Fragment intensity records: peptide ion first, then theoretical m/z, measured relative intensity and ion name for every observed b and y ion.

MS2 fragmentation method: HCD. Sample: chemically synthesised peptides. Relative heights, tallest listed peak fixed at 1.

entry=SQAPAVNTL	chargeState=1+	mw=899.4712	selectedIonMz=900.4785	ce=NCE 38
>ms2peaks
132.102; 0.010 y1
216.098; 1.000 b2
233.150; 0.120 y2
287.135; 0.420 b3
347.193; 0.050 y3
384.188; 0.120 b4
446.261; 0.020 y4
455.225; 0.090 b5
554.293; 0.070 b6
614.351; 0.130 y6
685.388; 0.020 y7

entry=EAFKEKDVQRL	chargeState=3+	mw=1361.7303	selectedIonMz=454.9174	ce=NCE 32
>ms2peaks
132.102; 0.042 y1
201.087; 0.111 b2
258.169; 0.028 y4++
288.203; 0.139 y2
379.730; 0.167 y6++
416.262; 0.889 y3
444.251; 0.208 y7++
476.250; 0.042 b4
508.298; 0.847 y8++
515.330; 0.847 y4
581.833; 0.806 y9++
605.293; 0.028 b5
616.325; 0.153 b10++
617.351; 0.347 y10++
630.357; 1.000 y5
758.452; 0.250 y6
887.495; 0.347 y7
1015.589; 0.028 y8

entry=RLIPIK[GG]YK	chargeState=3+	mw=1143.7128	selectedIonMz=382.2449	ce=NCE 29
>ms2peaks
147.113; 0.080 y1
270.192; 0.280 b2
310.176; 0.200 y2
381.729; 0.080 y5++
383.277; 1.000 b3
438.271; 0.020 y6++
480.329; 0.010 b4
552.314; 0.480 y3
593.413; 0.060 b5
665.398; 0.110 y4
762.451; 0.100 y5

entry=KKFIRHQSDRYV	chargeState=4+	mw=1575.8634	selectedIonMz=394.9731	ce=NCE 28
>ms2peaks
118.086; 0.143 y1
129.102; 0.286 b2++
270.841; 0.214 b6+++
384.188; 0.143 y6++
405.758; 0.428 b6++
432.914; 0.143 b10+++
437.251; 0.214 y3
440.898; 0.214 y10+++
469.788; 0.071 b7++
483.597; 1.000 y11+++
487.269; 0.214 b11+++
530.768; 0.143 y8++
552.278; 0.428 y4
587.310; 0.214 y9++
639.310; 0.500 y5
660.844; 0.428 y10++
767.368; 0.143 y6

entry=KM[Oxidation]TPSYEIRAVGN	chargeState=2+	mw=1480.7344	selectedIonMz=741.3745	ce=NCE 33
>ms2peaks
133.061; 0.083 y1
190.082; 0.073 y2
276.138; 0.323 b2
289.151; 0.021 y3
377.185; 0.198 b3
516.289; 0.094 y5
553.285; 0.198 y10++
561.784; 0.021 b9++
597.303; 0.042 b10++
603.809; 0.062 y11++
629.373; 0.229 y6
646.837; 0.062 b11++
675.348; 0.021 b12++
677.327; 0.021 y12++
758.416; 0.104 y7
853.376; 0.031 b7
921.479; 0.125 y8
1008.511; 0.177 y9
1105.564; 1.000 y10
1206.611; 0.406 y11
1353.647; 0.073 y12

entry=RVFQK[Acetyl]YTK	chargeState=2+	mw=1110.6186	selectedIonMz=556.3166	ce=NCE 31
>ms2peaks
147.113; 0.550 y1
248.160; 0.670 y2
256.177; 0.060 b2
351.208; 0.560 b5++
403.245; 0.110 b3
411.224; 0.240 y3
432.740; 0.020 b6++
483.264; 0.370 b7++
531.304; 0.410 b4
581.329; 0.130 y4
701.409; 1.000 b5
709.388; 0.050 y5
856.456; 0.090 y6
864.473; 0.810 b6
955.525; 0.070 y7
965.520; 0.560 b7

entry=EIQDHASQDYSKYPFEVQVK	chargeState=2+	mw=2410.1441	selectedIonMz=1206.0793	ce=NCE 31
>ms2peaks
147.113; 0.050 y1
243.134; 0.030 b2
246.181; 0.100 y2
371.193; 0.020 b3
374.240; 0.300 y3
473.308; 0.380 y4
486.219; 0.060 b4
623.278; 0.290 b5
694.315; 0.510 b6
749.419; 0.060 y6
781.348; 0.150 b7
783.347; 0.050 b13++
831.873; 0.040 b14++
846.472; 1.000 y7
859.425; 0.040 y14++
909.406; 0.110 b8
963.473; 0.420 y16++
969.929; 0.030 b16++
1009.535; 0.350 y8
1019.463; 0.130 b17++
1020.987; 0.060 y17++
1024.433; 0.330 b9
1083.492; 0.140 b18++
1085.016; 0.070 y18++
1133.027; 0.120 b19++
1137.630; 0.050 y9
1141.558; 0.040 y19++
1187.496; 0.230 b10
1224.662; 0.150 y10
1274.528; 0.100 b11
1387.726; 0.190 y11
1402.623; 0.180 b12
1502.753; 0.100 y12
1565.687; 0.120 b13
1630.811; 0.040 y13
1717.843; 0.180 y14
1788.880; 0.080 y15
1809.808; 0.040 b15
1925.939; 0.030 y16
1938.850; 0.050 b16

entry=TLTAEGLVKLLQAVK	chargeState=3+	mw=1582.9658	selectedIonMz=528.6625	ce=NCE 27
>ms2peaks
147.113; 0.010 y1
215.139; 0.130 b2
534.861; 0.030 y10++
599.382; 0.050 y11++
634.900; 0.090 y12++
671.445; 0.020 y6
685.424; 1.000 y13++
741.966; 0.030 y14++
799.540; 0.020 y7
898.608; 0.010 y8

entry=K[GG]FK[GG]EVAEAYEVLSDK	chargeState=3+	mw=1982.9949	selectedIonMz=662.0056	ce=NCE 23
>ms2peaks
147.113; 0.050 y1
262.140; 0.050 y2
349.172; 0.290 y3
381.201; 0.050 b4++
390.214; 0.110 b2
427.219; 0.150 y7++
430.735; 0.230 b5++
462.256; 0.220 y4
462.737; 0.070 y8++
466.253; 0.450 b6++
527.259; 0.090 y9++
530.775; 0.520 b7++
561.324; 0.270 y5
562.777; 0.060 y10++
566.293; 0.810 b8++
612.311; 0.040 y11++
632.351; 0.060 b3
647.825; 0.280 b9++
690.367; 0.550 y6
712.346; 0.230 b10++
761.394; 0.160 b4
761.880; 0.210 b11++
797.902; 0.100 y13++
818.422; 0.210 b12++
853.430; 1.000 y7
860.462; 0.250 b5
861.938; 0.040 b13++
919.452; 0.030 b14++
924.467; 0.780 y8
931.500; 0.220 b6
1053.510; 0.490 y9
1060.542; 0.100 b7
1124.547; 0.320 y10
1131.579; 0.120 b8
1223.615; 0.030 y11

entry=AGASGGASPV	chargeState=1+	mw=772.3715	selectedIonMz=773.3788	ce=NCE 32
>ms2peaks
215.139; 1.000 y2
287.135; 0.110 b4
302.171; 0.420 y3
344.156; 0.150 b5
401.178; 0.250 b6
472.215; 0.410 b7
559.247; 0.640 b8

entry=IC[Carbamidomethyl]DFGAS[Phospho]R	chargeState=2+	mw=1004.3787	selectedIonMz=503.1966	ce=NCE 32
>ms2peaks
175.119; 1.000 y1
274.122; 0.750 b2
389.149; 0.520 b3
617.244; 0.230 y5
732.271; 0.250 y6
892.302; 0.390 y7